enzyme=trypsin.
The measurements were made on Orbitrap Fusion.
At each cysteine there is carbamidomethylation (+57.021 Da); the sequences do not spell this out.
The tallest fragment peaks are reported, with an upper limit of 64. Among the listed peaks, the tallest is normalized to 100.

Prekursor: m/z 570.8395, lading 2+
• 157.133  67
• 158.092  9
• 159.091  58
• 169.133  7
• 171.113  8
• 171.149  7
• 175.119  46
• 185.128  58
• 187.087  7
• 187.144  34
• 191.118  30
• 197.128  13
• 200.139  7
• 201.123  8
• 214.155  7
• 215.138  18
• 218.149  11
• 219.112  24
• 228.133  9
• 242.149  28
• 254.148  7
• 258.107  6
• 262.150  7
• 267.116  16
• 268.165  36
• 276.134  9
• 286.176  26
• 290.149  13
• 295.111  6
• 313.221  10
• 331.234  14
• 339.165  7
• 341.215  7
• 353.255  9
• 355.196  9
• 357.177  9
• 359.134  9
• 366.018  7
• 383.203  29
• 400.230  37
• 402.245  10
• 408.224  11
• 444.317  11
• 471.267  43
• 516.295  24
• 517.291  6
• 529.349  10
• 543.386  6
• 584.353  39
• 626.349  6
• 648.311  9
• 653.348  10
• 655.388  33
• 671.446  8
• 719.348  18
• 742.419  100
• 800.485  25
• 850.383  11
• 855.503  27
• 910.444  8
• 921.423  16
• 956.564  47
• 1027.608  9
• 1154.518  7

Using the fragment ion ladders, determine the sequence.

The neutral mass is 1139.664 Da for the 2+ precursor at m/z 570.8395.

Here is the y series, read from the C-terminus and starting from water plus a proton (19.018):
y1 175.119: +156.101 = R
y3 400.230: +225.111 = a gap (could be P + Q, in either order)
y4 471.267: +71.037 = A
y5 584.353: +113.086 = L/I
y6 655.388: +71.035 = A
y7 742.419: +87.031 = S
y8 855.503: +113.084 = L/I
Delta (MH+ - last y): 285.17 = a stretch that the mass alone does not identify

From the N-terminus, the b series, with one proton (1.007) as its origin:
b2 185.128: +184.121 = a gap (could be A + L/I, in either order)
b3 286.176: +101.048 = T

Reading, N- to C-terminus: <184.121>TLSALA<225.111>R (unresolved stretches are given as masses). Each L may be isoleucine.

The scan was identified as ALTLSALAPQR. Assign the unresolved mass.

AL weighs 184.121, for the gap of 184.121.
PQ weighs 225.111, for the gap of 225.111.
Whole peptide: calculated 1139.666 Da, measured 1139.664.

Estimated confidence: 99%
Ion assignments: y1 175.119, y3 400.230, y4 471.267, y5 584.353, y6 655.388, y7 742.419, y8 855.503, b2 185.128, b3 286.176, y1-NH3 158.092, y3-NH3 383.203, b3-H2O 268.165, a2 157.133, int(LT-CO) 187.144, int(LT-H2O) 197.128, int(LS) 201.123, int(LT) 215.138
Apparently also in the isolation window: LAGVEQVILAK, charge 2, m/z 570.85; its peaks: y2 218.149, b3 242.149, y3 331.234, b4 341.215, y4 444.317, y5 543.386, y6 671.446, y7 800.485, y10 1027.608